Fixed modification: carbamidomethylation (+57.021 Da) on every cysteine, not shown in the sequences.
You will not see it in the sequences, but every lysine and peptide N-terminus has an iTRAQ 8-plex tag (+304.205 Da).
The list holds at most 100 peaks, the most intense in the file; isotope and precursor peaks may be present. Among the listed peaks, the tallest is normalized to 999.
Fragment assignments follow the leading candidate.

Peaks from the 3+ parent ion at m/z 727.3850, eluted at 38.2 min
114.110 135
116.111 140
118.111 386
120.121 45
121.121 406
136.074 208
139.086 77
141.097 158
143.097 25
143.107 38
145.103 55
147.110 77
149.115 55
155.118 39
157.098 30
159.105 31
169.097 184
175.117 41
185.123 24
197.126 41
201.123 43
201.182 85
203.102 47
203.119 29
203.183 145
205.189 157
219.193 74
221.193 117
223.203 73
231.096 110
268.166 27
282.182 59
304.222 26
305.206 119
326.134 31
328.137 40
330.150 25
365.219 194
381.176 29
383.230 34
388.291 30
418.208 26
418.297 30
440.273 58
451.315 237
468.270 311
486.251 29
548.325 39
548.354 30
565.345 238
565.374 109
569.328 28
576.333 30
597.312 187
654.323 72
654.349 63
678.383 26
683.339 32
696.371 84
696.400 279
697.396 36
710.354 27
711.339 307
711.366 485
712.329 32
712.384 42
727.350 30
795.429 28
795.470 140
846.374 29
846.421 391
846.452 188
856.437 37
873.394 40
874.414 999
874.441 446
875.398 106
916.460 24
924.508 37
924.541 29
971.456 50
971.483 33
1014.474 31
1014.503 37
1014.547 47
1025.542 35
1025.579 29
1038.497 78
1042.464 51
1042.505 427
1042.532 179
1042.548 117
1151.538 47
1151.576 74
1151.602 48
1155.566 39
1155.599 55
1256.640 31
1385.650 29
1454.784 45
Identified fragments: 114.110 [reporter] | 116.111 [reporter] | 118.111 [reporter] | 120.121 [reporter] | 121.121 [reporter] | 136.074 [imm(Y)] | 282.182 [int PAL] | 383.230 [int PALT] | 440.273 [a1] | 451.315 [y1] | 468.270 [b1] | 548.325 [y2-17] | 569.328 [a2] | 597.312 [b2] | 654.349 [b3] | 678.383 [y3-18] | 696.400 [y3] | 711.366 [b4] | 795.470 [y4] | 846.421 [a5] | 874.414 [b5] | 924.508 [y5] | 971.483 [b6] | 1025.542 [y6] | 1042.505 [b7] | 1155.599 [b8] | 1256.640 [b9]
Sequence: YEGGYPALTEVMNK
Confidence in the match: 0.99
Elemental formula: C84[13C]14H154N22[15N]2O29S; Mass error: -5.2 ppm; Bonds covered: 12 of 13; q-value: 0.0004; Species: Felis catus

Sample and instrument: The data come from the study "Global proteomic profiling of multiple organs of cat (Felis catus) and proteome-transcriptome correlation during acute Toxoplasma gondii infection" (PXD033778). Sample source (organism): Felis catus. Sample details: time: 7 days post-infection. The sample was digested using trypsin. What were the spectra measured on? TripleTOF 5600.